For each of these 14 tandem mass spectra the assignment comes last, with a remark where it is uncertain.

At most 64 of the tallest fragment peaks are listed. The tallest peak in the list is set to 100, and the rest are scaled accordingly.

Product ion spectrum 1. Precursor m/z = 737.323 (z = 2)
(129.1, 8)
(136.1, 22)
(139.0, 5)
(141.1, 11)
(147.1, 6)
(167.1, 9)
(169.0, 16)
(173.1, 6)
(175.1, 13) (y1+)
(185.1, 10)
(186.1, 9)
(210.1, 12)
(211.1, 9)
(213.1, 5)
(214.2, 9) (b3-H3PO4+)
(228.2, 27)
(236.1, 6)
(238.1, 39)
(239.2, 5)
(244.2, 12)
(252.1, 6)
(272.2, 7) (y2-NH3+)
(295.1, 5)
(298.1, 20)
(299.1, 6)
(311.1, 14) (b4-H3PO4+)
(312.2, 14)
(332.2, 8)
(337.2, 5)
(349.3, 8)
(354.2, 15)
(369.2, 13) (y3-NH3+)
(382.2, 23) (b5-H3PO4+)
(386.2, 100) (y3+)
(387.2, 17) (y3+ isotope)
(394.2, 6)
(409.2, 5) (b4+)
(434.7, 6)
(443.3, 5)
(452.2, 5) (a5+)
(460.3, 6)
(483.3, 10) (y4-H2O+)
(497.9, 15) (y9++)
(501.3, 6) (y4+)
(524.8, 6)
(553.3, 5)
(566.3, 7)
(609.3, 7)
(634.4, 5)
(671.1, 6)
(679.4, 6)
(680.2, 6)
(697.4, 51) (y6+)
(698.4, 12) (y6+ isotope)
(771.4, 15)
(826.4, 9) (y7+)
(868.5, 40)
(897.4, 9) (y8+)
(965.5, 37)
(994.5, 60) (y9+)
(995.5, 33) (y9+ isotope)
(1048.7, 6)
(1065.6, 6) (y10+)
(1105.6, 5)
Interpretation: SGS[+79.9663]PAPAEPVDPNR
Posterior probability: 90%
Alternatives: S[+79.9663]GSPAPAEPVDPNR (confidence 10%)
Order not shown by the fragments: S1-P4, P9-V10, P12-N13

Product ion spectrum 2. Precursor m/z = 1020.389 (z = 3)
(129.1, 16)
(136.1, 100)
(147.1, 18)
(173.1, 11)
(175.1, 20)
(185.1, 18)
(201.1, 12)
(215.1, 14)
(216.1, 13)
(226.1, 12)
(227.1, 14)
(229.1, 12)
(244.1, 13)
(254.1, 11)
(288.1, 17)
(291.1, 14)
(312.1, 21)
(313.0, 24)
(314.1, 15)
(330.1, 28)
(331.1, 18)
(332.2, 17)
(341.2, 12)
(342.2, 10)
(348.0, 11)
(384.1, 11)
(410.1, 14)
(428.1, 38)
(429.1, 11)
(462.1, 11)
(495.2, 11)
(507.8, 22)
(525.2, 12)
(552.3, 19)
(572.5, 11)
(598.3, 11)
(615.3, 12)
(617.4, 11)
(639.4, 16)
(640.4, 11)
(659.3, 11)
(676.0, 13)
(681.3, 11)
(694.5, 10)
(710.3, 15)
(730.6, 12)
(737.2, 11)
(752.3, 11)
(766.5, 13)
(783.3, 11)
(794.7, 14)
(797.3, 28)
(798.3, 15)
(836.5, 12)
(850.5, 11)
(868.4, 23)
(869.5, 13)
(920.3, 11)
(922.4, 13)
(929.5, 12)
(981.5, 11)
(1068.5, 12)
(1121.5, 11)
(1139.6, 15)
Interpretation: none found

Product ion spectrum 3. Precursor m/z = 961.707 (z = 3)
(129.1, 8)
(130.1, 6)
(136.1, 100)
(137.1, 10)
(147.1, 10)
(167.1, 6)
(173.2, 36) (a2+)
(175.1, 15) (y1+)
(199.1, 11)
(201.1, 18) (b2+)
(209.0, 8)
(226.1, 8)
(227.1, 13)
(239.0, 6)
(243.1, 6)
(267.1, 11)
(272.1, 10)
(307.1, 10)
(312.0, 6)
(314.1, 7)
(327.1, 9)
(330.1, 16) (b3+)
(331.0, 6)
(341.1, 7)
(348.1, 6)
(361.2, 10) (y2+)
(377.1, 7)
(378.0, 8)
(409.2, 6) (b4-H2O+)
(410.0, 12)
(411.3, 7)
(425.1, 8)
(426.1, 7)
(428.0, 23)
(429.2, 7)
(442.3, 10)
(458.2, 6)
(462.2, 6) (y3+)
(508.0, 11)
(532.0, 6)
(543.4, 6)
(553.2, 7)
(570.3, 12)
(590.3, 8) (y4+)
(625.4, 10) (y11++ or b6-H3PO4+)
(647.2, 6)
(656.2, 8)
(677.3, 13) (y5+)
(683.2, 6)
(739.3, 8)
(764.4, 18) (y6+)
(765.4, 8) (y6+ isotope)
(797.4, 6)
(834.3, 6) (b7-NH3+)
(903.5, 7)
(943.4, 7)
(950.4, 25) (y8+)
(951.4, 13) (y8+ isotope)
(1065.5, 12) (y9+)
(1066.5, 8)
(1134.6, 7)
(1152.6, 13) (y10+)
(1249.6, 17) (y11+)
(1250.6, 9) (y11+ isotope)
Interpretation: SLEPES[+79.9663]QQSSAENS[+79.9663]PSDGESSQTWR
Posterior probability: 60%
Alternatives: SLEPES[+79.9663]QQSS[+79.9663]AENSPSDGESSQTWR (confidence 10%); SLEPESQQS[+79.9663]SAENS[+79.9663]PSDGESSQTWR (confidence 10%); SLEPES[+79.9663]QQS[+79.9663]SAENSPSDGESSQTWR (confidence 5%)

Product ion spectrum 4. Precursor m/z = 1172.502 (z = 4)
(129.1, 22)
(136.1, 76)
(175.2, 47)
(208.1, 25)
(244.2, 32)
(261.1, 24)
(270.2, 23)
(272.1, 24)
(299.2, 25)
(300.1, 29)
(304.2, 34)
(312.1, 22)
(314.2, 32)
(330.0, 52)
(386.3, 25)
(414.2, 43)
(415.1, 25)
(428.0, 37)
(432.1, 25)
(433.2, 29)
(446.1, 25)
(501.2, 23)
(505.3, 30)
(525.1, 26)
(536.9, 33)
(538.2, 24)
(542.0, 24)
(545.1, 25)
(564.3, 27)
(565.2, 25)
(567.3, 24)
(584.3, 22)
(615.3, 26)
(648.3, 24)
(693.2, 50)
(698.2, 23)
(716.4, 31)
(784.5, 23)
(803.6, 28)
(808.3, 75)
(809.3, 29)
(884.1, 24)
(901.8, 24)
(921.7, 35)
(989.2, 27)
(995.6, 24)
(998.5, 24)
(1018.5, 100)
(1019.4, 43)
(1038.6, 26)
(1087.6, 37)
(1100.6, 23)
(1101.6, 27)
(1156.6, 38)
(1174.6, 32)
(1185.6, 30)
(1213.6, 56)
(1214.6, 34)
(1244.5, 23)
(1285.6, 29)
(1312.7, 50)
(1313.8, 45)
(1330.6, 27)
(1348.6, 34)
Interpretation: no confident match

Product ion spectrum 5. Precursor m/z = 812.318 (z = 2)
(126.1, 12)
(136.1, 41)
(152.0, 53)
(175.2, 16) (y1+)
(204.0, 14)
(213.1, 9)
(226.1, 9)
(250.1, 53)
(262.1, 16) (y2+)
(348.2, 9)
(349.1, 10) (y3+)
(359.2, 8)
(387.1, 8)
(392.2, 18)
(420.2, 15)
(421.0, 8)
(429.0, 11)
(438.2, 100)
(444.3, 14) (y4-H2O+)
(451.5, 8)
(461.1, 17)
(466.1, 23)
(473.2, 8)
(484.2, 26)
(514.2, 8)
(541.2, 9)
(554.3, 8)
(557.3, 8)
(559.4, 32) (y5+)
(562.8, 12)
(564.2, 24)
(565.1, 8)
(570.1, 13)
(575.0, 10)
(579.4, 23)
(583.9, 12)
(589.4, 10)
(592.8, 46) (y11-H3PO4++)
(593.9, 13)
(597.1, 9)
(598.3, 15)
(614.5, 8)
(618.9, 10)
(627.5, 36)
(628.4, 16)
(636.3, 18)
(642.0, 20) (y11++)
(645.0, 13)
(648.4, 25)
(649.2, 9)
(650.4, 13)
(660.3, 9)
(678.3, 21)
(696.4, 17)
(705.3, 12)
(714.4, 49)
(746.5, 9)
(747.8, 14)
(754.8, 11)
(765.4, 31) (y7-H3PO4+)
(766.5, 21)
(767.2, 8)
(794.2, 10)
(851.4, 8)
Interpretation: SS[+79.9663]SPGQHHS[+79.9663]PLSSR
Posterior probability: 45%
Alternatives: S[+79.9663]SSPGQHHS[+79.9663]PLSSR (confidence 40%); SSS[+79.9663]PGQHHS[+79.9663]PLSSR (confidence 10%)

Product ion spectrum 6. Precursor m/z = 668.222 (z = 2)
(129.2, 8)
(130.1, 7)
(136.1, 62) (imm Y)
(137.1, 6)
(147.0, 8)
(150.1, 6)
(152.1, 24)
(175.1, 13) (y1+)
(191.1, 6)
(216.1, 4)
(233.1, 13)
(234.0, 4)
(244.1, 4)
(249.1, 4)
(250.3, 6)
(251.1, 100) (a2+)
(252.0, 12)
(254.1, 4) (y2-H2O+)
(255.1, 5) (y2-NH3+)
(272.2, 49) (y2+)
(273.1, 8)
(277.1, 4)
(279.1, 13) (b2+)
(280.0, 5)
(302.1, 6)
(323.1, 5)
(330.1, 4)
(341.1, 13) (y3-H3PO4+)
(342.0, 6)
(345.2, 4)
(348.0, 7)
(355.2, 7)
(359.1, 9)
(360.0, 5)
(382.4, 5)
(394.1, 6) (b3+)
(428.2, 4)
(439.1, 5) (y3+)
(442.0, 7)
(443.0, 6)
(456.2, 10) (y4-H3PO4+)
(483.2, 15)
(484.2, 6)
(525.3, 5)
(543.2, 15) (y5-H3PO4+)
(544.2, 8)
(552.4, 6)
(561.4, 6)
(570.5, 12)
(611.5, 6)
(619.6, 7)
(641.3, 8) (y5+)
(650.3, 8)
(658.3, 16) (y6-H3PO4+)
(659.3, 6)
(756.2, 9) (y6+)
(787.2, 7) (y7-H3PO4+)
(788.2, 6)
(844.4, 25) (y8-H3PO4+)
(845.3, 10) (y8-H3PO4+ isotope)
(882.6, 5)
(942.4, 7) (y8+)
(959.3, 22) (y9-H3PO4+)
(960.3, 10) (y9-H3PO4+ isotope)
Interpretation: DYDGEDSDS[+79.9663]PR
Posterior probability: 95%
Order not shown by the fragments: D1-Y2, G4-E5, S7-D8

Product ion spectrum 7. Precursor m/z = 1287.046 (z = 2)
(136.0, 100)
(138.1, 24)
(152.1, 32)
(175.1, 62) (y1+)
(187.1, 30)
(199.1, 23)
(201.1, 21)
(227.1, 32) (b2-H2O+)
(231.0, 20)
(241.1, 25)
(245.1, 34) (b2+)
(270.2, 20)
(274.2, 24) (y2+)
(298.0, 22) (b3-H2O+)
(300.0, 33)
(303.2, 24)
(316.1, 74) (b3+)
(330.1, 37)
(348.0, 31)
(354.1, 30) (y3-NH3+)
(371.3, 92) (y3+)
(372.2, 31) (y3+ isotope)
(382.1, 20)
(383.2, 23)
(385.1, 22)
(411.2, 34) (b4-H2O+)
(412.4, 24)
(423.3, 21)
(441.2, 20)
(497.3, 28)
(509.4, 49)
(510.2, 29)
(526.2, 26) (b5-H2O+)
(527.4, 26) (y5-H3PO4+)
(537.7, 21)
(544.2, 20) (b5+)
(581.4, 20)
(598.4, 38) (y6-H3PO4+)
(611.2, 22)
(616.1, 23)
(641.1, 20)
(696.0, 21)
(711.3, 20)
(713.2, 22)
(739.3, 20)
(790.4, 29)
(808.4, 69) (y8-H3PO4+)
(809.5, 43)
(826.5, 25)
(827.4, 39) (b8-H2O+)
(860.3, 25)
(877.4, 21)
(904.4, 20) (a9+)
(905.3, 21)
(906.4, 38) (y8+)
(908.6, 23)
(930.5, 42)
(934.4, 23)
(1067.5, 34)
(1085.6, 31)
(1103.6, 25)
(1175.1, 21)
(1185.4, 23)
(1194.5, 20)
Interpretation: EDALDDSVSSSSVHAS[+79.9663]PLASS[+79.9663]PVR
Posterior probability: 55%
Alternatives: EDALDDSVSSSS[+79.9663]VHASPLASS[+79.9663]PVR (confidence 10%); EDALDDSVSSSSVHAS[+79.9663]PLAS[+79.9663]SPVR (confidence 5%)

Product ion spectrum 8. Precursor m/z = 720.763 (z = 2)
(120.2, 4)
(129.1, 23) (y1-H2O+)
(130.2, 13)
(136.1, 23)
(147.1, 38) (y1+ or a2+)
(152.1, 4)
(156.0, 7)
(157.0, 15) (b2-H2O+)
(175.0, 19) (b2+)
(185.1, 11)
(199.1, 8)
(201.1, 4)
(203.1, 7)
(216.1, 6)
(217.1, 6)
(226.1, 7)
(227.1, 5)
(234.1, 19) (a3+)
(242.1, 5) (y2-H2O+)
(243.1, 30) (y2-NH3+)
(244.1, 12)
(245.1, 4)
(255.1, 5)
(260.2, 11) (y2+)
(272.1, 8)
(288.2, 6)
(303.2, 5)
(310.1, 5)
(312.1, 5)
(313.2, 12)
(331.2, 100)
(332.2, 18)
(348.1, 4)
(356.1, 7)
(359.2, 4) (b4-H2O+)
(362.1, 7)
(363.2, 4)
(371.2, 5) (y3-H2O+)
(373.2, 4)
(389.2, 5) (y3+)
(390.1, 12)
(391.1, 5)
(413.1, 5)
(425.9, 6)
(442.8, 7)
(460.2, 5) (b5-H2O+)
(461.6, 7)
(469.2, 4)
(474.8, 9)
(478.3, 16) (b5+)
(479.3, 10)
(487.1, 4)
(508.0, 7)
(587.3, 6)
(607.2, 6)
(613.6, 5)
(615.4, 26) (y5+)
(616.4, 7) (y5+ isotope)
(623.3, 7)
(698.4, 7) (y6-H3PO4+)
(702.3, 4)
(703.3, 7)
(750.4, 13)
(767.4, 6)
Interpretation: SSSDTS[+79.9663]T[+79.9663]PEELK
Posterior probability: 45%
Alternatives: SSS[+79.9663]DTST[+79.9663]PEELK (confidence 15%); SSSDT[+79.9663]ST[+79.9663]PEELK (confidence 15%); SS[+79.9663]SDTST[+79.9663]PEELK (confidence 10%)

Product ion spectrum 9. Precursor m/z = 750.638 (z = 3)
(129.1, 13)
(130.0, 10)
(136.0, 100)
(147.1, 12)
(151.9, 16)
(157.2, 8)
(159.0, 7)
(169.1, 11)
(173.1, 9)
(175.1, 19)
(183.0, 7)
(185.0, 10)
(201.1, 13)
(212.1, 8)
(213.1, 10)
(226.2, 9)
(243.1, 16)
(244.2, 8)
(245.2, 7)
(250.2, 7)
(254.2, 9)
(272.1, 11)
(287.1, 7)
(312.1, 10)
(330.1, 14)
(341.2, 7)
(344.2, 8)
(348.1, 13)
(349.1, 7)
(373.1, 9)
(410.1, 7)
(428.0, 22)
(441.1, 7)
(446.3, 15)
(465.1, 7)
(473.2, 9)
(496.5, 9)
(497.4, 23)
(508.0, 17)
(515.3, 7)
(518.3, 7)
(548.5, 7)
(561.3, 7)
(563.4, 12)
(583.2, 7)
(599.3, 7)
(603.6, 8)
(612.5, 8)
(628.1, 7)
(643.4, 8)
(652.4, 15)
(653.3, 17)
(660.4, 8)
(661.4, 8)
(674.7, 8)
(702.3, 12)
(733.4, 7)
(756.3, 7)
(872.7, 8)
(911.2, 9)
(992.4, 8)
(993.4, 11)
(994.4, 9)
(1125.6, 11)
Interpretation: not identified

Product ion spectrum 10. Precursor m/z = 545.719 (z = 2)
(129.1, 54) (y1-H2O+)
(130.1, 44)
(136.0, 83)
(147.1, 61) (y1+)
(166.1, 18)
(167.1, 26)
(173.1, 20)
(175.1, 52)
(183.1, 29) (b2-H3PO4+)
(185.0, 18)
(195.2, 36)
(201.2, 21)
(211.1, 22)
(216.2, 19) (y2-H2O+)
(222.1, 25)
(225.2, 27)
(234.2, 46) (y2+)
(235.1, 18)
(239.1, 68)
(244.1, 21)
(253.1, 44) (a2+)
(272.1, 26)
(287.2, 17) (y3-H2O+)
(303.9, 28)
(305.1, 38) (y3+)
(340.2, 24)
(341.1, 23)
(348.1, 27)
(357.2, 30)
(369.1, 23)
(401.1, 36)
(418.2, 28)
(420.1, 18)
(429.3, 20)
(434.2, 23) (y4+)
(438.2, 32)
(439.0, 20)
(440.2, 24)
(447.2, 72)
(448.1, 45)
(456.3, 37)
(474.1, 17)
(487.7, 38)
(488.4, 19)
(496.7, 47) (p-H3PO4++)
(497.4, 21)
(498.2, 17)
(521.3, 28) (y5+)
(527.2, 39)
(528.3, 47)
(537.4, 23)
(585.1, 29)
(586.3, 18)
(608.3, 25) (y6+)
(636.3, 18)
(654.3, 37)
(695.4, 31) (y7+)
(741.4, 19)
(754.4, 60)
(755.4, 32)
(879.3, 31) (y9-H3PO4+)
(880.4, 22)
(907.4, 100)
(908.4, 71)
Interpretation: LS[+79.9663]DSSSEASK
Posterior probability: 80%
Alternatives: LSDS[+79.9663]SSEASK (confidence 20%)

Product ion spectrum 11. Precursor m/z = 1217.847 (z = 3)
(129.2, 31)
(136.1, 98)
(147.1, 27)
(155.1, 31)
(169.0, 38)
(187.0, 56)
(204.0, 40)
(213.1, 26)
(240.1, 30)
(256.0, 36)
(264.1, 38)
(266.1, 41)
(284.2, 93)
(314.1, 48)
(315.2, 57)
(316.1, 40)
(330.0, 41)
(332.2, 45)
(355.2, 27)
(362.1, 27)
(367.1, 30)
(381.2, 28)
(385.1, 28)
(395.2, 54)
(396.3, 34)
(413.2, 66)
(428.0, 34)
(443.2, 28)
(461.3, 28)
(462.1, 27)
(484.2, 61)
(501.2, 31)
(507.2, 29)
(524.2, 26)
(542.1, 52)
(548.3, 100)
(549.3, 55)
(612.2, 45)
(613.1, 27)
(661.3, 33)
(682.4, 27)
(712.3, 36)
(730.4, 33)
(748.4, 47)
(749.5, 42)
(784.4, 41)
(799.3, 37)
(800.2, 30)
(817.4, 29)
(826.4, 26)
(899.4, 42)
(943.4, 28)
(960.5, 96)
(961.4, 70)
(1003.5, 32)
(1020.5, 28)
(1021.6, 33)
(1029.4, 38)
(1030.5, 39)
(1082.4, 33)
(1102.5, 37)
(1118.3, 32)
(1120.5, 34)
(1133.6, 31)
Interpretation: none found

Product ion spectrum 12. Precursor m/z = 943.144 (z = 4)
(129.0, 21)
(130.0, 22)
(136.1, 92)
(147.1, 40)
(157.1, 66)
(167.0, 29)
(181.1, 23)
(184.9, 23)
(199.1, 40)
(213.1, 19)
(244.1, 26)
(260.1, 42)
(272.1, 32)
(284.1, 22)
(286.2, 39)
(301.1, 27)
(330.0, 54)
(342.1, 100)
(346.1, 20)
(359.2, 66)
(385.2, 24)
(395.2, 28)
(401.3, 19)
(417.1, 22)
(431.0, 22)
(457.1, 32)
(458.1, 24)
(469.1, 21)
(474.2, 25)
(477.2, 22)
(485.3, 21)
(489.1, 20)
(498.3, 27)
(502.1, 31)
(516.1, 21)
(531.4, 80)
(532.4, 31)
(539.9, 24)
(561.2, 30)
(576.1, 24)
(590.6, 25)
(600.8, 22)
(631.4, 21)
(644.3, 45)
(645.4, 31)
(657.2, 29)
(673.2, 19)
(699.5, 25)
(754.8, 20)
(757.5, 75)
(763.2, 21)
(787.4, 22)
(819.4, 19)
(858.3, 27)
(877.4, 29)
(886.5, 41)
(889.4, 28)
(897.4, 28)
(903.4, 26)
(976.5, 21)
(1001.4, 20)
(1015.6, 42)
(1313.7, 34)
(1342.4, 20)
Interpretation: unknown

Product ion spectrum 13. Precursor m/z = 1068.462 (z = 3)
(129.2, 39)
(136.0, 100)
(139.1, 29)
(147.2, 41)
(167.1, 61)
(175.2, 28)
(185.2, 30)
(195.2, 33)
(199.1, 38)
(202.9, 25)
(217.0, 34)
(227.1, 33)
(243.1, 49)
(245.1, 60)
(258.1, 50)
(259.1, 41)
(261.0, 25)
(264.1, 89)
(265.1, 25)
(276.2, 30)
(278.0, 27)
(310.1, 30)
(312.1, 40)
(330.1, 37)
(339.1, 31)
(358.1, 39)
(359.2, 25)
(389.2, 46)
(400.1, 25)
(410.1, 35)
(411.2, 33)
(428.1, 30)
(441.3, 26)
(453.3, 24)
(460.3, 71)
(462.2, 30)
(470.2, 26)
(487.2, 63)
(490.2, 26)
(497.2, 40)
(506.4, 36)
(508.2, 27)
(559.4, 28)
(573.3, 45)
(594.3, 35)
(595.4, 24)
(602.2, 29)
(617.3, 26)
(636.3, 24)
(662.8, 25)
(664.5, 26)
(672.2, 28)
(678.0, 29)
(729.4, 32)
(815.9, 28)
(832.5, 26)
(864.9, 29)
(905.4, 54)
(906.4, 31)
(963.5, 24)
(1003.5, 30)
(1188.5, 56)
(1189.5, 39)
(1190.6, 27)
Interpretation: no peptide assigned

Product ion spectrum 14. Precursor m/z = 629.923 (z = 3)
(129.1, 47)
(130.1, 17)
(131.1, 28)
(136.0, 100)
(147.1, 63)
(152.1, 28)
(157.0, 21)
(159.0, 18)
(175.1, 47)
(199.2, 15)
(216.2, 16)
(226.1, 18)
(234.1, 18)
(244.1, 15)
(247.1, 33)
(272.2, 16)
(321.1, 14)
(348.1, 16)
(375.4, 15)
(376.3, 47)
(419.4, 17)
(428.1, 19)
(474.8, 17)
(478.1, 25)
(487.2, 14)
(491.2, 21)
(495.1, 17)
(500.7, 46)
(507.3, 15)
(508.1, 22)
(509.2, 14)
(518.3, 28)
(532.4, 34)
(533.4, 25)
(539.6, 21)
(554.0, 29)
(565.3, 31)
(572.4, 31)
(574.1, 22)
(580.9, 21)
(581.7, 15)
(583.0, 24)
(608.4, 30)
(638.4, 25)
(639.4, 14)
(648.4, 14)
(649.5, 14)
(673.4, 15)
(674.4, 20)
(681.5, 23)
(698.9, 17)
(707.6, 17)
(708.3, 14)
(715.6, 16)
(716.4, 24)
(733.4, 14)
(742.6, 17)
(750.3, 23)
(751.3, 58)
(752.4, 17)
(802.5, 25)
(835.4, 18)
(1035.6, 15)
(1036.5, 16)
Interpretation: not identified

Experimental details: The origin of the sample is Mus musculus. Data were collected on Orbitrap Fusion Lumos. Fragment masses are of low resolution, good to about 0.5 m/z.